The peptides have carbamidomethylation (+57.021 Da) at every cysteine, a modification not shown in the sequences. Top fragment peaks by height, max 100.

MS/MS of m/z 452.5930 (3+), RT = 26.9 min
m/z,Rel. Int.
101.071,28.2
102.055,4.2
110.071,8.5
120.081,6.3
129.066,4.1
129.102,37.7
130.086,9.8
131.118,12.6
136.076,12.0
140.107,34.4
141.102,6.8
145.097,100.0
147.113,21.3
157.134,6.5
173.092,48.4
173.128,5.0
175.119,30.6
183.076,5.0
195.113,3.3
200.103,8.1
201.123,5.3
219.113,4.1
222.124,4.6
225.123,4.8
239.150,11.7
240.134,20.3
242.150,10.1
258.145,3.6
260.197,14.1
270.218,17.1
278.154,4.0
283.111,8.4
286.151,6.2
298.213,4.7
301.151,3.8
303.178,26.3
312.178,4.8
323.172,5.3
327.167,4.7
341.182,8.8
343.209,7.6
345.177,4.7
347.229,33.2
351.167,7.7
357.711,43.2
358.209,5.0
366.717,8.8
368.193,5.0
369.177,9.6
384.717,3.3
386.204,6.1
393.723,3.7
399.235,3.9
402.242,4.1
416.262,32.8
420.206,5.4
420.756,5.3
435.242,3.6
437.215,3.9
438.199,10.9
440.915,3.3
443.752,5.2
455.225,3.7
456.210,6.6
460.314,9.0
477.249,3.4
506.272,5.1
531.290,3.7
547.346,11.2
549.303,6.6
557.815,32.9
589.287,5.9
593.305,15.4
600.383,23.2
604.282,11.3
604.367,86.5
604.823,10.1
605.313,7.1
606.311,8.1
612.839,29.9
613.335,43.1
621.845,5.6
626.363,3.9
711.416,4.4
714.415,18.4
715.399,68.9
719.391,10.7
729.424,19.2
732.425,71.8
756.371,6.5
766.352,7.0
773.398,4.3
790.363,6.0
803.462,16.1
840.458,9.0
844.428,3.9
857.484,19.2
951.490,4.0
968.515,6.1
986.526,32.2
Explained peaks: 101.071 (imm(Q)); 102.055 (imm(E)); 175.119 (y1); 225.123 (b2-NH3); 242.150 (b2); 286.151 (y2-NH3); 303.178 (y2); 368.193 (int QKE-H2O); 386.204 (int QKE); 399.235 (y3-NH3); 416.262 (y3); 549.303 (y8-NH3(2+)); 557.815 (y8(2+)); 600.383 (y4); 612.839 (y9-H2O(2+)); 613.335 (y9-NH3(2+)); 621.845 (y9(2+)); 711.416 (y5-H2O); 729.424 (y5); 840.458 (y6-NH3); 857.484 (y6); 968.515 (y7-H2O); 986.526 (y7)
First choice: LQKEQEK[Propionyl]LQR
Estimated probability: 0.90
Mods: propionylation on K7
Molecular formula: C58H102N18O19
Calculated mass: 1354.7569 Da
Share of listed intensity explained: 27%
Backbone bonds with an ion: 9 of 9
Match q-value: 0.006
From protein: Eukaryotic translation initiation factor 4B (EIF4B, P23588)
Stretches of unproven order: none

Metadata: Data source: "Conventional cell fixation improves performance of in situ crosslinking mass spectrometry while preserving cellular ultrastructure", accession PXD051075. The study's record names Escherichia coli and Homo sapiens. Recorded for this sample: strain: A549; material: cells; treatment: 4% formaldehyde fixation; dose: 1 mM labeling reagent; time: 30 min labeling; medium: Ham's F-12K with 10% FBS. The proteins had been digested by trypsin. Which instrument and fragmentation? Orbitrap Eclipse and HCD.